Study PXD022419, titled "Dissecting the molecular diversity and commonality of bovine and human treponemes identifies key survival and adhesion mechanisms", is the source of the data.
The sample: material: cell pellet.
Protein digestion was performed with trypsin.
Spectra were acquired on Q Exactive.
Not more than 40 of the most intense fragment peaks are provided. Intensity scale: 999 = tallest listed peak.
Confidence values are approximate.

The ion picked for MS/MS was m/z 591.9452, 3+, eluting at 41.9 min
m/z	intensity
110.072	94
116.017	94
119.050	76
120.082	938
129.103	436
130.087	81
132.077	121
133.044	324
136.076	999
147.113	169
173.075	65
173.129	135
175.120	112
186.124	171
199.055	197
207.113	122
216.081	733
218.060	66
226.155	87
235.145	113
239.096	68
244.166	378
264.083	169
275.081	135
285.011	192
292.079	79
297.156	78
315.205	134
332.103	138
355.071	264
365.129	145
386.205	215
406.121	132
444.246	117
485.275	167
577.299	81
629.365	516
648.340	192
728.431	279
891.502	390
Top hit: C(cam)MNC(cam)GFIYVGKEAPK (confidence 99%)
Mods: carbamidomethylation on C1 and carbamidomethylation on C4 | Elemental formula: C77H120N20O22S3 | Calculated mass: 1772.8048 Da | Precursor mass error: +5.0 ppm | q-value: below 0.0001 | From protein: Rubrerythrin (rbr, A0A0B7GXI4) | Measured neutral mass: 1772.814 Da | Residues whose order the peaks leave open: C1-M2, C4-I7, G10-K11
Identified fragments: {"F immonium": 120.082, "y1-H2O": 129.103, "y1-NH3": 130.087, "a1": 133.044, "Y immonium": 136.076, "y1": 147.113, "internal-GK": 186.124, "internal-C(cam)G": 218.060, "y2-H2O": 226.155, "y2": 244.166, "a2": 264.083, "internal-NC(cam)": 275.081, "b2": 292.079, "y3": 315.205, "internal-NC(cam)G": 332.103, "internal-C(cam)GF": 365.129, "internal-GKEA": 386.205, "b3": 406.121, "y4": 444.246, "y6": 629.365, "y7": 728.431, "y8": 891.502}